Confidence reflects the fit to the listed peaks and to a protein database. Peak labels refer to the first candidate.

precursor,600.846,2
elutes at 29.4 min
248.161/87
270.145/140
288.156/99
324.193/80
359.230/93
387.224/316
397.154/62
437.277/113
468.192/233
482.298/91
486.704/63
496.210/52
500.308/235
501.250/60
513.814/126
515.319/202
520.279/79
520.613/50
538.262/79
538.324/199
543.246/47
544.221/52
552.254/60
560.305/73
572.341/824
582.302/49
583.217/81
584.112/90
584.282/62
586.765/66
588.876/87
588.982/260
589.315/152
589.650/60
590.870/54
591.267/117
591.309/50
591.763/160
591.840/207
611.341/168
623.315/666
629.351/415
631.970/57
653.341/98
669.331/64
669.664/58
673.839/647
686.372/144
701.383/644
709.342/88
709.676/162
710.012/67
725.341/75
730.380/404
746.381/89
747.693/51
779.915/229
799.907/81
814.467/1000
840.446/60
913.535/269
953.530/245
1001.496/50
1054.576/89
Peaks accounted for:
248.161 → y2 +TK
515.319 → y5 +PGL
572.341 → y6 +G
701.383 → y7 +E
814.467 → y8 +I
913.535 → y9 +V
513.814 → y10²⁺ +L
288.156 → b3 +SSL
387.224 → b4 +V
500.308 → b5 +I
629.351 → b6 +E
686.372 → b7 +G
840.446 → b9 +PG
953.530 → b10 +L
1054.576 → b11 +T
270.145 → b3-H2O
482.298 → b5-H2O
611.341 → b6-H2O
359.230 → a4
591.840 → precursor-H2O²⁺
Proposed peptide: SSLVIEGPGLTK, 0.99
Modifications: none
Chemical formula: C53H93N13O18
Monoisotopic mass: 1199.6762 Da
Matched intensity: 50%
Cleavages seen: 9 of 11
Measured neutral mass: 1199.677 Da

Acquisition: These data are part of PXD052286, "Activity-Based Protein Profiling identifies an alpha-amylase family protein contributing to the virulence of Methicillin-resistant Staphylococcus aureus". The sample is from Staphylococcus aureus. Conditions of this sample: strain: USA300 JE2; material: cells; medium: tryptic soy agar with 100 mM MgCl2; time: 24 h growth; extract: streptavidin enrichment of probe-labelled proteins. Digested with trypsin. Acquisition details: instrument LTQ Orbitrap, fragmentation CID.